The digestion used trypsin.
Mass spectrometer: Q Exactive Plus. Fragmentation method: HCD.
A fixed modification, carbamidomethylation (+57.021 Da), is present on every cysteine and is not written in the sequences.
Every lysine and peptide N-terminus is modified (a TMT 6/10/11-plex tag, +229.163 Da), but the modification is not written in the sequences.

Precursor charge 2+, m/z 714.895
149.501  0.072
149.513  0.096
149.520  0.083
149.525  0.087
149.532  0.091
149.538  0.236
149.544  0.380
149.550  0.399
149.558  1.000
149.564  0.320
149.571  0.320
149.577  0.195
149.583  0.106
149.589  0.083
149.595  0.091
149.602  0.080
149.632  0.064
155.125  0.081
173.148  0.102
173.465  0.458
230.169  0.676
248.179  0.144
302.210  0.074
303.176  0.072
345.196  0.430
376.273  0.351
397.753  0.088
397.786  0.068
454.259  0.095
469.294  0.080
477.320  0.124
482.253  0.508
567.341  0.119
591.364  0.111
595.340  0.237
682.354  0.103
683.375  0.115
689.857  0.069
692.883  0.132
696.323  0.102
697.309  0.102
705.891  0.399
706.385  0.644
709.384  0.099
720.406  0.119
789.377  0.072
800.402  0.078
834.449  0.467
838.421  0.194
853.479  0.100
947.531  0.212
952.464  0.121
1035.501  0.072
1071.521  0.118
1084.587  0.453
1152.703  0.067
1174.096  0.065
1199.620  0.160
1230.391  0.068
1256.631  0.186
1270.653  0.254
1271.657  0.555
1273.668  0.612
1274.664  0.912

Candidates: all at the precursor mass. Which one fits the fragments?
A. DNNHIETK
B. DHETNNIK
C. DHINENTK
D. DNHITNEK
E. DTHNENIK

Answer: C (DHINENTK). Counting the matched b and y ions gives 5 for A, 5 for B, 13 for C, 5 for D and 3 for E.

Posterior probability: 99%
Labelled peaks: cleaved tag at 230.169 | b1 at 345.196 | y1 at 376.273 | a2 at 454.259 | y2 at 477.320 | b2 at 482.253 | a3 at 567.341 | y3 at 591.364 | b3 at 595.340 | precursor-H2O++ at 705.891 | precursor-NH3++ at 706.385 | b4 at 709.384 | y4 at 720.406 | y5 at 834.449 | b5 at 838.421 | y6 at 947.531 | b6 at 952.464 | b7-H2O at 1035.501 | y7 at 1084.587